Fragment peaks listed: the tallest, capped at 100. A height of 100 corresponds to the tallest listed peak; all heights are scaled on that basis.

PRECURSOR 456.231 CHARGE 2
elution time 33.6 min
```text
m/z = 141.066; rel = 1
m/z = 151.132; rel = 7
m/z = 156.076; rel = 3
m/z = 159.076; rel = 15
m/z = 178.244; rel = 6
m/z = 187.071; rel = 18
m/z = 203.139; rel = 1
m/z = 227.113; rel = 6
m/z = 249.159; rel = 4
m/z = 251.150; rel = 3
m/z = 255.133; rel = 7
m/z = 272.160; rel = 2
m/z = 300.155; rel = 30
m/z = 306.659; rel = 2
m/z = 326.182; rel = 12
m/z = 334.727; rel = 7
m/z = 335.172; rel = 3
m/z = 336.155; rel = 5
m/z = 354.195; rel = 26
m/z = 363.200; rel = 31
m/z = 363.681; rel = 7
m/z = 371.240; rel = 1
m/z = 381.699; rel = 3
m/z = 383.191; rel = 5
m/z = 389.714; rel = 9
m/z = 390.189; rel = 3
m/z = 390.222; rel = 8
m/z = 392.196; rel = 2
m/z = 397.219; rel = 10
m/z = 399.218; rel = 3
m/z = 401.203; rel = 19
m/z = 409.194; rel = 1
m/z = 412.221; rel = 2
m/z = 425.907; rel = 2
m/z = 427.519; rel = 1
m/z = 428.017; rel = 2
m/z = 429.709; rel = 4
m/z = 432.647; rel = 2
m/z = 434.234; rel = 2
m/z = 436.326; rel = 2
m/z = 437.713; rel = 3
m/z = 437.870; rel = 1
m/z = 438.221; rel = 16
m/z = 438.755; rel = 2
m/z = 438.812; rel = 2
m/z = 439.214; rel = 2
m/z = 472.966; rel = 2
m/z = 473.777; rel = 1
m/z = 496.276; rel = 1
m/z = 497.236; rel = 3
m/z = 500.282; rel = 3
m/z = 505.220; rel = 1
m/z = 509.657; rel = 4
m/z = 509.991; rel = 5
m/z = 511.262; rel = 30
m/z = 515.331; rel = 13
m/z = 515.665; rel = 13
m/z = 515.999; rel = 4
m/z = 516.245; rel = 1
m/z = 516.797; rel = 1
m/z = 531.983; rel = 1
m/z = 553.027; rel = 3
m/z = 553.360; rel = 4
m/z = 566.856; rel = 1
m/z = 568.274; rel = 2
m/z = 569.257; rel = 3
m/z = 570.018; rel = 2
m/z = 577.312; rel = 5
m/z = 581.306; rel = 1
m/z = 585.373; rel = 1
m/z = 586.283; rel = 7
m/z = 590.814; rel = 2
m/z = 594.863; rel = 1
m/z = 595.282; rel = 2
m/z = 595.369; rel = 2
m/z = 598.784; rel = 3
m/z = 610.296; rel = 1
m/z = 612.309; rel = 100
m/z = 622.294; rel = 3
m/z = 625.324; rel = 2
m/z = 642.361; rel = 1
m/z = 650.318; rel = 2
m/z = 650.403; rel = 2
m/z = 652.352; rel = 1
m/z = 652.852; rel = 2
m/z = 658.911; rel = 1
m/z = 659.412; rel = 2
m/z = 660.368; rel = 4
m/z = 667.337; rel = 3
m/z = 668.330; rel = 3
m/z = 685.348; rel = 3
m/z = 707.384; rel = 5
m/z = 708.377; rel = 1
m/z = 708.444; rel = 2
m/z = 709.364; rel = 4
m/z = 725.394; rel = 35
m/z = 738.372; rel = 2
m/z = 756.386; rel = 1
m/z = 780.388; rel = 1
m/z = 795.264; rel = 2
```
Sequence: DALTNAVAH
Conf.: high, 99%
Close rivals: none in contention
Modifications: none; Intensity explained: 64%; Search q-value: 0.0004; Taxon: Homo sapiens
Fragment assignments: 156.076 = y(1) +H | 227.113 = y(2) +A | 326.182 = y(3) +V | 397.219 = y(4) +A | 511.262 = y(5) +N | 612.309 = y(6) +T | 306.659 = y(6)²⁺ | 725.394 = y(7) +L | 363.200 = y(7)²⁺ | 187.071 = b(2) +DA | 300.155 = b(3) +L | 401.203 = b(4) +T | 586.283 = b(6) +NA | 685.348 = b(7) +V | 756.386 = b(8) +A | 595.282 = y(6)-NH3 | 707.384 = y(7)-H2O | 354.195 = y(7)-H2O²⁺ | 389.714 = y(8)-H2O²⁺ | 383.191 = b(4)-H2O | 497.236 = b(5)-H2O | 568.274 = b(6)-H2O | 569.257 = b(6)-NH3 | 667.337 = b(7)-H2O | 668.330 = b(7)-NH3 | 738.372 = b(8)-H2O | 159.076 = a(2) | 272.160 = a(3)

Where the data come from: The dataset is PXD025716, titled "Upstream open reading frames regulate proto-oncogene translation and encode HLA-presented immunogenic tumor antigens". Organism of origin: Homo sapiens. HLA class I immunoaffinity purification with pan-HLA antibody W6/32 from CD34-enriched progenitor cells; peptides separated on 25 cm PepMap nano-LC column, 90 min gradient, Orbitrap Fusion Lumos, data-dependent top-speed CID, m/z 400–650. Conditions of this sample: material: CD34-enriched hematopoietic progenitor cells from mobilized blood; clinical group: benign (no hematological malignancy); extract: HLA class I peptides (W6/32 immunoaffinity); method: nano-LC-MS/MS, Orbitrap Fusion Lumos, CID, positive. The analysis was done without digesting the sample with a protease. Fragmented using CID.